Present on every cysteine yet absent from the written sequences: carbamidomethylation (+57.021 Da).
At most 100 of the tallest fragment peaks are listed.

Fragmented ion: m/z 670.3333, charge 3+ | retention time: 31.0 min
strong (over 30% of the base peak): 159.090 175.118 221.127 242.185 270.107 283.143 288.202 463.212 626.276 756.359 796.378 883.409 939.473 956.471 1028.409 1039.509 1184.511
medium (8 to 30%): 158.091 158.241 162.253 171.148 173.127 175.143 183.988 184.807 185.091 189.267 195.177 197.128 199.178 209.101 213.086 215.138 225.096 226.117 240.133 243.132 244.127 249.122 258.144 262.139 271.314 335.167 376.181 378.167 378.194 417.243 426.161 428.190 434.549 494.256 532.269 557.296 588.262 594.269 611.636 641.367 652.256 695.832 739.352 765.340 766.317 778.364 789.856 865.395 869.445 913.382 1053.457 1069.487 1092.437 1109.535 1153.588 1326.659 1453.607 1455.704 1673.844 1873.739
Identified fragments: 158.091 y1-NH3; 175.118 y1; 242.185 b2; 288.202 y2; 335.167 y5^2; 378.167 int. TFE; 417.243 y3; 532.269 y4; 695.832 y12^2; 756.359 y6; 869.445 y7; 956.471 y8; 1039.509 y9-CH4SO; 1326.659 y12-CH4SO; 1455.704 y13-CH4SO
Leading candidate: IKTFESSLM[+15.9949]SLSHDELR [99%]
Mass error: -7.7 ppm; Intensity explained: 23%; Bonds covered: 10 of 16; Protein: Protein translocase subunit SecA (secA, A5F9W6); Position in protein: 30-46; Protein's organism: Flavobacterium johnsoniae; Neutral mass: 2007.978 Da

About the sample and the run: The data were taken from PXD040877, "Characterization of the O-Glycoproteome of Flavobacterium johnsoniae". In terms of species, the sample is from Flavobacterium johnsoniae UW101. Sample conditions: strain: UW101; material: soluble fraction; extract: SDS-PAGE gel bands, trypsin digest. The enzyme used for digestion was trypsin. Mass spectrometer: Orbitrap Fusion Lumos.